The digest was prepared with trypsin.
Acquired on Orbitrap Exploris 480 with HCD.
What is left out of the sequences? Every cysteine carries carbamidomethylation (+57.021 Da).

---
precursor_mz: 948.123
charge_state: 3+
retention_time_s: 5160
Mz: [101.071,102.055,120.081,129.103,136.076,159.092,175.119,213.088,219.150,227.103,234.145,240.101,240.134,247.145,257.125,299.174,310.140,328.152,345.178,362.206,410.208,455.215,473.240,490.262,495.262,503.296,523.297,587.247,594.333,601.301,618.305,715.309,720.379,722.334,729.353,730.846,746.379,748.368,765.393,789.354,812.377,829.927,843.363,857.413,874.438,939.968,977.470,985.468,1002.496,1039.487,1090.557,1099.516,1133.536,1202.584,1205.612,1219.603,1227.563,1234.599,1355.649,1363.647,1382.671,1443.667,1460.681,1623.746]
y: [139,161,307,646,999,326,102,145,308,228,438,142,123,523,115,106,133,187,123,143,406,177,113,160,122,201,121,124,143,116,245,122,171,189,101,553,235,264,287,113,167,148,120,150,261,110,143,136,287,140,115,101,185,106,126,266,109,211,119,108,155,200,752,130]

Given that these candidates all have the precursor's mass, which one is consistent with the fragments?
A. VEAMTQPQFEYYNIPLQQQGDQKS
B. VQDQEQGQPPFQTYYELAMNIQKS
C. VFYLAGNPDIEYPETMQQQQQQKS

C, that is, VFYLAGNPDIEYPETMQQQQQQKS.

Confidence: confident
Peak identities:
m/z 234.15: y2
m/z 362.21: y3
m/z 490.26: y4
m/z 746.38: y6
m/z 874.44: y7
m/z 1002.50: y8
m/z 1133.54: y9
m/z 1234.60: y10
m/z 1460.68: y12
m/z 730.85: y12++
m/z 1623.75: y13
m/z 812.38: y13++
m/z 1039.49: y17++
m/z 247.15: b2
m/z 410.21: b3
m/z 523.30: b4
m/z 594.33: b5
m/z 765.39: b7
m/z 977.47: b9
m/z 1090.56: b10
m/z 1219.60: b11
m/z 1382.67: b12
m/z 345.18: y3-NH3
m/z 473.24: y4-NH3
m/z 601.30: y5-NH3
m/z 729.35: y6-NH3
m/z 857.41: y7-NH3
m/z 985.47: y8-NH3
m/z 1443.67: y12-NH3
m/z 722.33: y12-NH3++
m/z 748.37: b7-NH3
m/z 1202.58: b11-NH3
m/z 219.15: a2
m/z 213.09: internal PD
m/z 227.10: internal PE
m/z 257.13: internal QQ
m/z 310.14: internal PET-H2O
m/z 328.15: internal PET
m/z 455.22: internal PDIE
m/z 495.26: internal FYLA
m/z 587.25: internal PETMQ
m/z 715.31: internal PETMQQ
m/z 101.07: imm(Q)
m/z 102.06: imm(E)
m/z 120.08: imm(F)
m/z 136.08: imm(Y)